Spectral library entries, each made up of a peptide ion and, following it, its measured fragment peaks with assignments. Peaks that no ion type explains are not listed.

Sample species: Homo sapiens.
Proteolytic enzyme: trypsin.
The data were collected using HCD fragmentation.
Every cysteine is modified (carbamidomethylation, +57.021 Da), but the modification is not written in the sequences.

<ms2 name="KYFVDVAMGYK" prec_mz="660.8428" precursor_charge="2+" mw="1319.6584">
<Mz>120.082 129.103 130.087 136.077 147.114 274.158 275.140 292.168 310.178 362.175 367.200 421.228 439.238 498.243 538.307 569.279 652.330 668.347 783.378 823.437 882.447 1011.500 1029.518 1192.582</Mz>
<height>7 100 7 21 15 8 11 14 9 8 20 9 5 21 5 19 8 22 35 7 32 10 89 48</height>
<assignment>"imm F" "y1-H2O" "y1-NH3" "imm Y" "y1" "b2-H2O" "b2-NH3" "b2" "y2" "internal FVD" "y3" "b3-H2O" "b3" "y4" "b4" "y5" "p-NH3++" "y6" "y7" "b7" "y8" "b9" "y9" "y10"</assignment>
</ms2>
Reliability: firm